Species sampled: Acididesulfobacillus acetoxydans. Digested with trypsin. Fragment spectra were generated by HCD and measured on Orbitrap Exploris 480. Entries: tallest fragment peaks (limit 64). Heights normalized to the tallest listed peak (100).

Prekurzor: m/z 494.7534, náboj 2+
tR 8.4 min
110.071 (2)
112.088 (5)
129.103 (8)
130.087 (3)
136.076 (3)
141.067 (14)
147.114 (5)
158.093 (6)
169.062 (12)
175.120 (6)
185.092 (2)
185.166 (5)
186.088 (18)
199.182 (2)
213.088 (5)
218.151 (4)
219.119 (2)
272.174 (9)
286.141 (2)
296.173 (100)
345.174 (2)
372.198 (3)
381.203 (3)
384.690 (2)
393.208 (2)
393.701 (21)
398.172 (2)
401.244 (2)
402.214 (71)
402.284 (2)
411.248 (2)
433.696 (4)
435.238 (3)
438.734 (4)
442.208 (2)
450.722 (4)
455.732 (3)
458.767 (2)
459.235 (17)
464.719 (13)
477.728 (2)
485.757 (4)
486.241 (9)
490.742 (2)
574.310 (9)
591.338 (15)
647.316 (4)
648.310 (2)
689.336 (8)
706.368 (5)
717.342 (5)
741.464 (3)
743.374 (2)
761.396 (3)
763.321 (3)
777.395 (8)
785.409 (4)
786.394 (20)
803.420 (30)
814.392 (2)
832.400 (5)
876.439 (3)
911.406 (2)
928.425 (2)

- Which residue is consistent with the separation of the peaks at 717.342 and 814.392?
  The spacing of 97.050 matches proline (P), whose residue mass is 97.053.

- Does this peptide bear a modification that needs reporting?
  No modifications to list.

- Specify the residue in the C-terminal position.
  The residue is arginine (R).

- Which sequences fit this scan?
  ANPDYRPR (99%)

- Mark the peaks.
  112.09,imm R-NH3
136.08,imm Y
158.09,a2
169.06,b2-NH3
175.12,y1
185.09,int. PD-CO
186.09,b2
213.09,int. PD
272.17,y2
296.17,y4^2
345.17,y5-NH3^2
393.21,y6-H2O^2
393.70,y6-NH3^2
398.17,b4
402.21,y6^2
411.25,y3-NH3
450.72,y7-NH3^2
459.24,y7^2
486.24,precursor-NH3^2
574.31,y4-NH3
591.34,y4
689.34,y5-NH3
706.37,y5
717.34,b6
785.41,y6-H2O
786.39,y6-NH3
803.42,y6
814.39,b7

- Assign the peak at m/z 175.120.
  The m/z 175.120 peak is y1, meaning the last residue (R), charge 1+.

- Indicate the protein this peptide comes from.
  Family 1 extracellular solute-binding protein (DEACI_1562, A0A8S0W7L6), residues 385 to 392.

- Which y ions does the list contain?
  y1, y2, y4, y5, y6 and y7.